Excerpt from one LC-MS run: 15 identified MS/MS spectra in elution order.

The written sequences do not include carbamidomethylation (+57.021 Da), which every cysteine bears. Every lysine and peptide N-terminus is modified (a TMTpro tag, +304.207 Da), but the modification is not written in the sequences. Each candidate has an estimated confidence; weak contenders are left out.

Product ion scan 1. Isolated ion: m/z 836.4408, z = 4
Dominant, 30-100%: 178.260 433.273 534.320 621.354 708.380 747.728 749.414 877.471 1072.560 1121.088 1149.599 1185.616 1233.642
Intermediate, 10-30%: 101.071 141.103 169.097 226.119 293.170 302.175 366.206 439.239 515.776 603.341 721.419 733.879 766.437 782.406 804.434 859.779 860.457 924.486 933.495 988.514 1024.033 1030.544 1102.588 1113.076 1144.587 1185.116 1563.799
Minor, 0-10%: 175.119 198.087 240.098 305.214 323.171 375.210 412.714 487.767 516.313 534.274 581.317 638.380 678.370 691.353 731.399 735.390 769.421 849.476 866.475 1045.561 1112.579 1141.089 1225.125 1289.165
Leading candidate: QTSQQPAGPPAQQRPPPQGGPPQPGPGPQR (confidence 0.99)
Modified residues: only the fixed ones
Theoretical neutral mass: 3341.7302 Da
Bonds covered: 20 of 29
Fragment annotation:
y1+ 175.119
y7+ 708.380
y9+ 933.495
y10+ 1030.544
y10++ 515.776
y12+ 1144.587
y15++ 733.879
y16+ 1563.799
y16++ 782.406
y17++ 860.457
y18++ 924.486
y19++ 988.514
y20++ 1024.033
y21++ 1072.560
y22++ 1121.088
y22+++ 747.728
y23++ 1149.599
y24++ 1185.116
y25++ 1233.642
b1+ 433.273
b2+ 534.320
b3+ 621.354
b4+ 749.414
b5+ 877.471
b7+ 1045.561
b8+ 1102.588
y4-H2O+ 439.239
y7-NH3+ 691.353
y22-NH3++ 1112.579
y23-NH3++ 1141.089
y25-NH3++ 1225.125
y26-NH3++ 1289.165
b2-H2O+ 516.313
b3-H2O+ 603.341
b4-H2O+ 731.399
a4+ 721.419
a5+ 849.476
internal PA-CO 141.103
internal PA 169.097
internal QP 226.119
internal PPQ 323.171
internal PAQQR 581.317
internal PPAQQR 678.370
imm Q 101.071
intact tag 305.214
y22-NH3++ isotope 1113.076
y24++ isotope 1185.616

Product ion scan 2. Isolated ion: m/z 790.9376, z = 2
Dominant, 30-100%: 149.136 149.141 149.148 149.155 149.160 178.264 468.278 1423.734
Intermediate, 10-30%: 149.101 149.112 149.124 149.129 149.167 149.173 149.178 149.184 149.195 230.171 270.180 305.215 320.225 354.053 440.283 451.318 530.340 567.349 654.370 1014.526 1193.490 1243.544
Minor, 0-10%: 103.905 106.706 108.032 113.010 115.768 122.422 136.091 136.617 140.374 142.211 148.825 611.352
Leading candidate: YVSTTNCK (confidence 0.90)
Modified residues: only the fixed ones
Theoretical neutral mass: 1579.8525 Da
Bonds covered: 5 of 7
Fragment annotation:
y1+ 451.318
y2+ 611.352
y6+ 1014.526
b1+ 468.278
b2+ 567.349
b3+ 654.370
a1+ 440.283
intact tag 305.215

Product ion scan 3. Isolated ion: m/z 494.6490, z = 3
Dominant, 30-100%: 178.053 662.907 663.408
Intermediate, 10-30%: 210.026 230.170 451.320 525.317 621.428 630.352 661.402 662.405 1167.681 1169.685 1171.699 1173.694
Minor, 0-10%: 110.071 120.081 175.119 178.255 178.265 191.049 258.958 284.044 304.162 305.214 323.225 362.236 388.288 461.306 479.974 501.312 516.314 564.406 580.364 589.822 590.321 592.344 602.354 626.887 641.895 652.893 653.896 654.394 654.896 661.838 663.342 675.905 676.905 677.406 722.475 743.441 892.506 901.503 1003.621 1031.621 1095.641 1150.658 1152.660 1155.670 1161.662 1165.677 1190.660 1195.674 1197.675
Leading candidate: GRELTGLK (confidence 0.90)
Modified residues: only the fixed ones
Theoretical neutral mass: 1480.9223 Da
Bonds covered: 5 of 7
Fragment annotation:
y1+ 451.320
y2+ 564.406
y3+ 621.428
y4+ 722.475
b1+ 362.236
b7+ 1031.621
b7++ 516.314
b2-NH3+ 501.312
b3-NH3+ 630.352
b4-NH3+ 743.441
b6-NH3+ 901.503
a7+ 1003.621
intact tag 305.214

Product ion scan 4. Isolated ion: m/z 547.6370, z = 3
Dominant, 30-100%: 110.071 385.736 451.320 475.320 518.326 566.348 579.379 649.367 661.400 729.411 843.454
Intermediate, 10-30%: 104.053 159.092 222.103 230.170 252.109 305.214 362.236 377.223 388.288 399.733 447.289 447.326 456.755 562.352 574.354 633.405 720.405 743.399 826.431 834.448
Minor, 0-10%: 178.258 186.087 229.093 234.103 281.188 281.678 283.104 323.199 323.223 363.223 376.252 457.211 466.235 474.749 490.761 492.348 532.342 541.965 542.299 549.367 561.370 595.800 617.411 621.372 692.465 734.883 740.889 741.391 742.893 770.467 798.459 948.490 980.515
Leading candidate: GIWHNYDK (confidence 0.90)
Modified residues: only the fixed ones
Theoretical neutral mass: 1639.8968 Da
Bonds covered: 7 of 7
Fragment annotation:
y1+ 451.320
y2+ 566.348
y3+ 729.411
y4+ 843.454
y5+ 980.515
y5++ 490.761
b1+ 362.236
b2+ 475.320
b3+ 661.400
b4+ 798.459
b4++ 399.733
b5++ 456.755
b7++ 595.800
y4-NH3+ 826.431
a2+ 447.326
a3+ 633.405
a4+ 770.467
precursor-NH3+++ 541.965
internal HN 252.109
imm H 110.071
imm W 159.092
intact tag 305.214
precursor-NH3+++ isotope 542.299
Probable co-eluting peptide: AAAMANNLQK (3+), giving b2+ 447.289, b3+ 518.326, y2+ 579.379, b4+ 649.367, y3+ 692.465, b5+ 720.405, b6+ 834.448, b7+ 948.490

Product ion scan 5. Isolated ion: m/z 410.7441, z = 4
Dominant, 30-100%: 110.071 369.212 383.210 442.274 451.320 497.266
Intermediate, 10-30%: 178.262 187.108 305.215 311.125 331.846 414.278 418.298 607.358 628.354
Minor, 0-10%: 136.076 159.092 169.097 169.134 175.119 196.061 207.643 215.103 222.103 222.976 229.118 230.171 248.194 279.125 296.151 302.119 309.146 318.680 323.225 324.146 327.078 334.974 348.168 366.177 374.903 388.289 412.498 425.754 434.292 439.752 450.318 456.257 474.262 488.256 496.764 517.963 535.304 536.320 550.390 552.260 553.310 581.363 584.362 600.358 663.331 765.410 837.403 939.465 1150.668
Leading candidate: HWHIDPVK (confidence 0.99)
Modified residues: only the fixed ones
Theoretical neutral mass: 1638.9491 Da
Bonds covered: 7 of 7
Fragment annotation:
y1+ 451.320
y2+ 550.390
b1+ 442.274
b2+ 628.354
b3+ 765.410
b3++ 383.210
b4++ 439.752
b5++ 497.266
b5+++ 331.846
y1-NH3+ 434.292
b5-H2O++ 488.256
a1+ 414.278
a2+ 600.358
internal ID 229.118
internal WH-CO 296.151
internal WH 324.146
internal HID 366.177
internal WHID 552.260
imm H 110.071
imm W 159.092
intact tag 305.215

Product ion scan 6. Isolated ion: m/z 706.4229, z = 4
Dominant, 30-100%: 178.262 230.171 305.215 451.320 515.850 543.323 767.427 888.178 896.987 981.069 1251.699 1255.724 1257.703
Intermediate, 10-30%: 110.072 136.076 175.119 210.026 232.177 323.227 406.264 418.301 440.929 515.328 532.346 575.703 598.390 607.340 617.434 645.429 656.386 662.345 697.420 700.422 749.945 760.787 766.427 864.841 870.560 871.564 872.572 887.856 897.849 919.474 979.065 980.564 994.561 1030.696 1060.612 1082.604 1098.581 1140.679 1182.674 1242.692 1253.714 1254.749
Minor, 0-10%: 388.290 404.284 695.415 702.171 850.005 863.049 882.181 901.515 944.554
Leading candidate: THPETLDKFDKFK (confidence 0.99)
Modified residues: only the fixed ones
Theoretical neutral mass: 2821.6484 Da
Bonds covered: 6 of 12
Fragment annotation:
y1+ 451.320
y2+ 598.390
y3+ 1030.696
y3++ 515.850
y6++ 863.049
y6+++ 575.703
y11++ 1140.679
y11+++ 760.787
b1+ 406.264
b2+ 543.323
b7+ 1098.581
b10++ 896.987
a2+ 515.328
precursor-NH3++++ 702.171
imm H 110.072
intact tag 305.215

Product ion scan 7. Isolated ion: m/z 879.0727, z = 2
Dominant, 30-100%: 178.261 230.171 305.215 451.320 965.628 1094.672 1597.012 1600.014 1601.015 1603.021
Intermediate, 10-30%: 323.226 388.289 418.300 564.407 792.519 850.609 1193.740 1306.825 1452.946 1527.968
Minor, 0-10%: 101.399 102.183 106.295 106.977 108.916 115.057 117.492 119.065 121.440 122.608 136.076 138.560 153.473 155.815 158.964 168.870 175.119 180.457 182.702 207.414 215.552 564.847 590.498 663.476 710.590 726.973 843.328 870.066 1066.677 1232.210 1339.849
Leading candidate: LKDEVLK (confidence 0.99)
Modified residues: only the fixed ones
Theoretical neutral mass: 1756.1280 Da
Bonds covered: 6 of 6
Fragment annotation:
y1+ 451.320
y2+ 564.407
y3+ 663.476
y4+ 792.519
y6+ 1339.849
b1+ 418.300
b2+ 850.609
b3+ 965.628
b4+ 1094.672
b5+ 1193.740
b6+ 1306.825
a4+ 1066.677
precursor-H2O++ 870.066
intact tag 305.215

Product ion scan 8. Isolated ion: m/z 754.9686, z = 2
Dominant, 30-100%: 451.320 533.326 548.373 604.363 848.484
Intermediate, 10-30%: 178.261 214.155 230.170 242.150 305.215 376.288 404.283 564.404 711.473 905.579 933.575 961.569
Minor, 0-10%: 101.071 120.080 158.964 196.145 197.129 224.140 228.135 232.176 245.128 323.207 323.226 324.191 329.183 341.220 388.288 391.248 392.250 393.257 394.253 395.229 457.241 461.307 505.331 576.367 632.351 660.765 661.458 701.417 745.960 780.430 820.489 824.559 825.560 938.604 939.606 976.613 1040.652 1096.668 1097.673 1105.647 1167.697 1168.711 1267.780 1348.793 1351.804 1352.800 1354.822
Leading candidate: VEAPFIPK (confidence 0.99)
Modified residues: only the fixed ones
Theoretical neutral mass: 1507.9259 Da
Bonds covered: 7 of 7
Fragment annotation:
y1+ 451.320
y2+ 548.373
y3+ 661.458
y5+ 905.579
y6+ 976.613
b1+ 404.283
b2+ 533.326
b3+ 604.363
b4+ 701.417
b5+ 848.484
b6+ 961.569
a1+ 376.288
a2+ 505.331
a3+ 576.367
a5+ 820.489
a6+ 933.575
precursor-H2O++ 745.960
internal PF 245.128
imm F 120.080
intact tag 305.215

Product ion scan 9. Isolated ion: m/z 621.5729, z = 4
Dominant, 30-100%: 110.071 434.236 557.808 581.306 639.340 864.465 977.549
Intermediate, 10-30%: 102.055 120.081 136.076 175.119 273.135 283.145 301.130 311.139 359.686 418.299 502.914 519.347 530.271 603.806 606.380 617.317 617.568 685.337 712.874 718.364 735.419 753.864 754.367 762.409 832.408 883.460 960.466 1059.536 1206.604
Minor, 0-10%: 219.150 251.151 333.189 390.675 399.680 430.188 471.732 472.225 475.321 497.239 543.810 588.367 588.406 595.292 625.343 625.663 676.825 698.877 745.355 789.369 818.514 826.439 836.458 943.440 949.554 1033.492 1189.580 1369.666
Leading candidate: ITSEELHYFVQNHFTSAR (confidence 0.99)
Modified residues: only the fixed ones
Theoretical neutral mass: 2482.2566 Da
Bonds covered: 16 of 17
Fragment annotation:
y1+ 175.119
y3+ 333.189
y4+ 434.236
y5+ 581.306
y6+ 718.364
y6++ 359.686
y7+ 832.408
y8+ 960.466
y9+ 1059.536
y9++ 530.271
y10+ 1206.604
y10++ 603.806
y11+ 1369.666
y11++ 685.337
y12++ 753.864
y12+++ 502.914
y17++ 1033.492
b1+ 418.299
b2+ 519.347
b3+ 606.380
b4+ 735.419
b5+ 864.465
b6+ 977.549
b7++ 557.808
b8++ 639.340
b9++ 712.874
b10++ 762.409
b11++ 826.439
b12++ 883.460
y8-NH3+ 943.440
y8-H2O++ 471.732
y8-NH3++ 472.225
y10-NH3+ 1189.580
y10-NH3++ 595.292
y11-NH3++ 676.825
y12-NH3++ 745.355
b3-H2O+ 588.367
a6+ 949.554
precursor-NH3++++ 617.317
internal LH 251.151
internal HY-CO 273.135
internal YF-CO 283.145
internal HY 301.130
internal YF 311.139
imm E 102.055
imm H 110.071
imm F 120.081
imm Y 136.076
precursor-NH3++++ isotope 617.568
y12++ isotope 754.367

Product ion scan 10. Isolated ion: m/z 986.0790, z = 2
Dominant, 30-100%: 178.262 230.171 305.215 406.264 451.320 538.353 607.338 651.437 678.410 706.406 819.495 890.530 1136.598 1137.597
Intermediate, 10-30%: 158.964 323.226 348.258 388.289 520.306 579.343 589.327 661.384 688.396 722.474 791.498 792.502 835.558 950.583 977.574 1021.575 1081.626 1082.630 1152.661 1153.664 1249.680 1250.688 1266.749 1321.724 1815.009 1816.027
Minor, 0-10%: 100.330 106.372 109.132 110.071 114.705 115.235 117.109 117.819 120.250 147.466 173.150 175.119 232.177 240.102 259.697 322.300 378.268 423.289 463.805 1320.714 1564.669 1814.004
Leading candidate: TNSVIAMDLAISK (confidence 0.99)
Modified residues: only the fixed ones
Theoretical neutral mass: 1970.1367 Da
Bonds covered: 12 of 12
Fragment annotation:
y1+ 451.320
y2+ 538.353
y3+ 651.437
y4+ 722.474
y5+ 835.558
y6+ 950.583
y7+ 1081.626
y8+ 1152.661
b1+ 406.264
b2+ 520.306
b3+ 607.338
b4+ 706.406
b5+ 819.495
b6+ 890.530
b7+ 1021.575
b8+ 1136.598
b9+ 1249.680
b10+ 1320.714
b3-H2O+ 589.327
b4-H2O+ 688.396
a1+ 378.268
a3+ 579.343
a4+ 678.410
a5+ 791.498
intact tag 305.215
a5+ isotope 792.502
b8+ isotope 1137.597
y8+ isotope 1153.664

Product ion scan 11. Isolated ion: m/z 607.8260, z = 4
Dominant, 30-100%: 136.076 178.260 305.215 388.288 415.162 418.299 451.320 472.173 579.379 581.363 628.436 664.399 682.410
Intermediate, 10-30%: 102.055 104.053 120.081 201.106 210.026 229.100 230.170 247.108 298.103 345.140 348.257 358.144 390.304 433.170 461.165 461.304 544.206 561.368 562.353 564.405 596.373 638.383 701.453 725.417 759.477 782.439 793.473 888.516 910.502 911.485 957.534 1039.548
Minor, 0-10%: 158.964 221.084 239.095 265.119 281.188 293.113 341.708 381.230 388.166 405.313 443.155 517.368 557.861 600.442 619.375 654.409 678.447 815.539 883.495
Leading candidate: LPLMECVQMTQDVQK (confidence 0.90)
Modified residues: only the fixed ones
Theoretical neutral mass: 2427.2821 Da
Bonds covered: 8 of 14
Fragment annotation:
y1+ 451.320
y2+ 579.379
y3+ 678.447
y4+ 793.473
b1+ 418.299
b3+ 628.436
b4+ 759.477
b5+ 888.516
y2-H2O+ 561.368
y2-NH3+ 562.353
a1+ 390.304
a3+ 600.442
internal TQD 345.140
internal CVQ 388.166
imm E 102.055
imm M 104.053
intact tag 305.215

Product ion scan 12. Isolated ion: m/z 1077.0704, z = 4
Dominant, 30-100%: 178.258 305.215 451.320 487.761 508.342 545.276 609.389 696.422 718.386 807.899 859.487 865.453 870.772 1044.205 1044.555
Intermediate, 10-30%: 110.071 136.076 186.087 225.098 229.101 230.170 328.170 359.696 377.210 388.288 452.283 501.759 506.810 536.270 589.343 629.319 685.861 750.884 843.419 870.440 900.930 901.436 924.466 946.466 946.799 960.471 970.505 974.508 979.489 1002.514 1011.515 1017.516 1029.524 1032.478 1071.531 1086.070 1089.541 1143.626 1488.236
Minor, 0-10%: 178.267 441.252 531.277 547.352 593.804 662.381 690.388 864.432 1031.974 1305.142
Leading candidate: FHEFHSPALEDADFDNKPMVLLVGQYSTGK (confidence 0.99)
Modified residues: only the fixed ones
Theoretical neutral mass: 4304.2398 Da
Bonds covered: 22 of 29
Fragment annotation:
y1+ 451.320
y2+ 508.342
y3+ 609.389
y4+ 696.422
y5+ 859.487
y8+ 1143.626
b1+ 452.283
b2+ 589.343
b3+ 718.386
b3++ 359.696
b4+ 865.453
b5+ 1002.514
b5++ 501.759
b6+ 1089.541
b6++ 545.276
b7++ 593.804
b8++ 629.319
b9++ 685.861
b11++ 807.899
b12++ 843.419
b13++ 900.930
b15++ 1031.974
b17++ 1305.142
b17+++ 870.440
b19+++ 946.466
b20+++ 979.489
b6-H2O+ 1071.531
b6-H2O++ 536.270
a3+ 690.388
internal GQ 186.087
internal HS 225.098
internal PM 229.101
internal PMV 328.170
internal PMVL 441.252
internal NK 547.352
internal DNK 662.381
imm H 110.071
imm Y 136.076
intact tag 305.215
b17+++ isotope 870.772
b13++ isotope 901.436
b19+++ isotope 946.799
b15++ isotope 1032.478

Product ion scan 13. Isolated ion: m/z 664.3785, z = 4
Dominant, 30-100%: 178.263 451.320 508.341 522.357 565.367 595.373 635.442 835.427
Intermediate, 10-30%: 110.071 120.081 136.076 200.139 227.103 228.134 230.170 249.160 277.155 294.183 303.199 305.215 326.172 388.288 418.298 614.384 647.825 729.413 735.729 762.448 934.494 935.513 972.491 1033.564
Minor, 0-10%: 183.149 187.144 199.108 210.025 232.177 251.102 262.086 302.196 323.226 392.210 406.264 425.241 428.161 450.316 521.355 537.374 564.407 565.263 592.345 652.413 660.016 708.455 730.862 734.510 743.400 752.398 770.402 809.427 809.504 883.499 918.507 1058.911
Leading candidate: TWGADVVNM[Oxidation]TTVPEVVLAK (confidence 0.90)
Modified residues: oxidation on M9
Theoretical neutral mass: 2653.4646 Da
Bonds covered: 9 of 18
Fragment annotation:
y1+ 451.320
y2+ 522.357
y3+ 635.442
y4+ 734.510
b1+ 406.264
b2+ 592.345
b5+ 835.427
b6+ 934.494
b7+ 1033.564
internal VPE 326.172
internal VPEV 425.241
intact tag 305.215

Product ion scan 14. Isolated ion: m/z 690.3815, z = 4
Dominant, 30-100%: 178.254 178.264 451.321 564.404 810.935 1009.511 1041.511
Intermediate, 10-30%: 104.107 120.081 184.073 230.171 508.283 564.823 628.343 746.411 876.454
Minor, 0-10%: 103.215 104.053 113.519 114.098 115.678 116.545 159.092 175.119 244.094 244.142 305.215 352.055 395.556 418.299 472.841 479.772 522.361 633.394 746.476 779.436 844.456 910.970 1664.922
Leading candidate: SLQLLM[Oxidation]DRVDEMSQDIIK (confidence 0.90)
Modified residues: oxidation on M6
Theoretical neutral mass: 2757.4902 Da
Bonds covered: 8 of 17
Fragment annotation:
y1+ 451.321
y2+ 564.404
b3+ 633.394
b4+ 746.476
b10++ 746.411
b11++ 810.935
b12++ 876.454
b15++ 1041.511
b13-H2O++ 910.970
imm M 104.053
intact tag 305.215

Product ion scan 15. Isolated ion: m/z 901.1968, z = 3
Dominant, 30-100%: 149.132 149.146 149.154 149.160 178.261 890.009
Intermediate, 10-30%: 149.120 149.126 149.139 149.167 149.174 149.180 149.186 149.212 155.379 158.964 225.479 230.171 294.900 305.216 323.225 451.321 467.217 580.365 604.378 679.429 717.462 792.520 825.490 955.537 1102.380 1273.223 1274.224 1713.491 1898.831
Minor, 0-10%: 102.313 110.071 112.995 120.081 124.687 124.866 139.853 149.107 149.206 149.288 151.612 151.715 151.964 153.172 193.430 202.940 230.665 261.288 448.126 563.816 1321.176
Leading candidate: WLIKEELEEMLVEK (confidence 0.99)
Modified residues: only the fixed ones
Theoretical neutral mass: 2700.5594 Da
Bonds covered: 8 of 13
Fragment annotation:
y1+ 451.321
y2+ 580.365
y3+ 679.429
y4+ 792.520
b2+ 604.378
b3+ 717.462
b8++ 825.490
b9++ 890.009
b10++ 955.537
intact tag 305.216

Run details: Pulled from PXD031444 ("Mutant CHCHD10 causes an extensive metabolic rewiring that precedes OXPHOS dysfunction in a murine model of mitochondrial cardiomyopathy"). Sampled organism(s): Mus musculus. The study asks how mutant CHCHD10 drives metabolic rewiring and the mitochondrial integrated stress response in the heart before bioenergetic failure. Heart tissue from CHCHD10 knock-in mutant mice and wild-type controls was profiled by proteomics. Experimental condition: material: heart. enzyme=trypsin. Acquisition: HCD on Orbitrap Fusion Lumos.